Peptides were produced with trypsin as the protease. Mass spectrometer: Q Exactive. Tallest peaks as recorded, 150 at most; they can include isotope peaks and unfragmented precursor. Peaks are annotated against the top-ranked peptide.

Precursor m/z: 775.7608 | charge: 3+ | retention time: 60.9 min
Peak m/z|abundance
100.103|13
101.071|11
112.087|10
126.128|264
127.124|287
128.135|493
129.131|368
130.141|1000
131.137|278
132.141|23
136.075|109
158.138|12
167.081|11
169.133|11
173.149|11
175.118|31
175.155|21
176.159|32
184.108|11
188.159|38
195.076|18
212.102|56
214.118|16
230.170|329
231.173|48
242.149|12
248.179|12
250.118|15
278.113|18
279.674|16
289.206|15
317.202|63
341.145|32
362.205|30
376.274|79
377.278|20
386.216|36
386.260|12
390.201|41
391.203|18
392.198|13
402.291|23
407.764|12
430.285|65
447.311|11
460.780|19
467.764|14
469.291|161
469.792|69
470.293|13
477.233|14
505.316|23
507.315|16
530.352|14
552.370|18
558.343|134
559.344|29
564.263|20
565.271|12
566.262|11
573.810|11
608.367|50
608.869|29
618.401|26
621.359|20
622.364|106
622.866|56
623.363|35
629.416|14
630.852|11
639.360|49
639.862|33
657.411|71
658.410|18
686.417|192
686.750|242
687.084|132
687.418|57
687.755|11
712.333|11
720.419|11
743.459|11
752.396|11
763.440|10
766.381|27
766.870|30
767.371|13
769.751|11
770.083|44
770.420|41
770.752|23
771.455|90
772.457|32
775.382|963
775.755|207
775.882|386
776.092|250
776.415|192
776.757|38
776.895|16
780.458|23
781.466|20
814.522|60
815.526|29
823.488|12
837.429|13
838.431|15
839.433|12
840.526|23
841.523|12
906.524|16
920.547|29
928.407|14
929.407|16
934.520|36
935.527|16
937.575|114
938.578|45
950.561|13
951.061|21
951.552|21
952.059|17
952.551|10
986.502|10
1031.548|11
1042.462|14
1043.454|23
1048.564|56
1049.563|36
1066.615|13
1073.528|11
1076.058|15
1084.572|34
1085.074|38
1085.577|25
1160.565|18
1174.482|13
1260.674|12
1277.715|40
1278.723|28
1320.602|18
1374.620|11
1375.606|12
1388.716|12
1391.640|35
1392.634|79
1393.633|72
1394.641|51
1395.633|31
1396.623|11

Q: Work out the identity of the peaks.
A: 101.071 imm Q | 112.087 imm R-NH3 | 126.128 tag reporter | 127.124 tag reporter | 128.135 tag reporter | 129.131 tag reporter | 130.141 tag reporter | 131.137 tag reporter | 132.141 tag reporter 13C | 136.075 imm Y | 175.118 y1 | 230.170 cleaved tag | 231.173 cleaved tag 13C | 289.206 a1 | 317.202 b1 | 341.145 int. PNE | 386.216 y3 | 402.291 a2 | 430.285 b2 | 460.780 y6-NH3²⁺ | 469.291 y6²⁺ | 469.792 y6²⁺ 13C | 470.293 y6²⁺ 13C2 | 530.352 a3 | 552.370 int. PPK(tmt) | 558.343 b3 | 559.344 b3 13C | 629.416 a4 | 630.852 y9-NH3²⁺ | 639.360 y9²⁺ | 639.862 y9²⁺ 13C | 657.411 b4 | 658.410 b4 13C | 743.459 a5 | 769.751 prec-H2O³⁺ | 770.083 prec-NH3³⁺ | 770.420 prec-NH3³⁺ 13C | 770.752 prec-NH3³⁺ 13C2 | 771.455 b5 | 772.457 b5 13C | 775.755 prec³⁺ | 776.092 prec³⁺ 13C | 823.488 y5-NH3 | 840.526 y5 | 841.523 y5 13C | 906.524 a6 | 920.547 y6-NH3 | 934.520 b6 | 935.527 b6 13C | 937.575 y6 | 938.578 y6 13C | 1048.564 b7 | 1049.563 b7 13C | 1066.615 y7 | 1277.715 y9 | 1278.723 y9 13C

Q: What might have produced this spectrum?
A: (tmt)-SIQVNYNPNEPPK(tmt)PNR
Assignment confidence: high

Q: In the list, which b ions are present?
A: b1, b2, b3, b4, b5, b6 and b7.

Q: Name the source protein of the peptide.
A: Fibrinogen C-terminal domain-containing protein (FGG, A0ABI7YZQ5), residues 89 to 104.

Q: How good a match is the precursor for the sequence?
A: Against the calculated m/z of 775.7620, the error is -1.6 ppm.